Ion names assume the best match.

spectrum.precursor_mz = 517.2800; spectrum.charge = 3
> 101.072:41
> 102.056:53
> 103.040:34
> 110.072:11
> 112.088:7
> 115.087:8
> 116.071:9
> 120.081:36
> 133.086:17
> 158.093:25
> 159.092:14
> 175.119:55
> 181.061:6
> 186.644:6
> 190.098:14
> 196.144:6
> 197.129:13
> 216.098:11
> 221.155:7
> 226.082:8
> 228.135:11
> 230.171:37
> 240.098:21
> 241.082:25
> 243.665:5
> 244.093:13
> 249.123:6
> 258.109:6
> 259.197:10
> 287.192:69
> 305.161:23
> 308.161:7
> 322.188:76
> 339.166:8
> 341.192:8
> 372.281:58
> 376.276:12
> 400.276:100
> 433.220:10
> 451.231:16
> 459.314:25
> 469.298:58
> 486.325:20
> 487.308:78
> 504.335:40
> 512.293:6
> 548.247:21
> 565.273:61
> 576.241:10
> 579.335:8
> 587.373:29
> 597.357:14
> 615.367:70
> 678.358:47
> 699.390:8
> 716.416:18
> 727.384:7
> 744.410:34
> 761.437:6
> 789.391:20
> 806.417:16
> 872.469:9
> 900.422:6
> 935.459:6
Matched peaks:
Imm-Q: 101.07
Imm-E: 102.06
Imm-R-NH3: 112.09
Imm-F: 120.08
y1-NH3: 158.09
y1: 175.12
int SQ: 216.10
int NE-H2O: 226.08
int LN: 228.14
cleaved tag: 230.17
int QE-H2O: 240.10
int NE: 244.09
int QE: 258.11
a1: 259.20
b1: 287.19
y2-NH3: 305.16
y2: 322.19
a2: 372.28
b2: 400.28
y3-H2O: 433.22
y3: 451.23
a3: 459.31
b3-H2O: 469.30
b3: 487.31
y4-NH3: 548.25
y4: 565.27
a4: 587.37
b4-H2O: 597.36
b4: 615.37
y5: 678.36
a5: 716.42
b5-NH3: 727.38
b5: 744.41
y6-NH3: 789.39
y6: 806.42
b6: 872.47
y7: 935.46
Suggested sequence: (tmt)-GLSQEQLNEFR
P(correct): 99%
Modified residues: a TMT 6/10/11-plex tag on the N-terminus; Precursor mass error: +5.3 ppm; Cleavages seen: 10 of 10; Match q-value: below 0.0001; From protein: Alpha-actinin-3 (Actn3, O88990); Location: 755-765; Observed mass: 1548.818 Da

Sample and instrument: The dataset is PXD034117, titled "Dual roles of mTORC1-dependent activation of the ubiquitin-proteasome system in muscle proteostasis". Species: Mus musculus. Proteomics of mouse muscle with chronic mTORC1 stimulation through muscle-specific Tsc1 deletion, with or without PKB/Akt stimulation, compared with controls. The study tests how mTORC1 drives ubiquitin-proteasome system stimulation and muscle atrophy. Sample details: material: skeletal muscle. Proteolytic enzyme: trypsin. The data come from Q Exactive HF.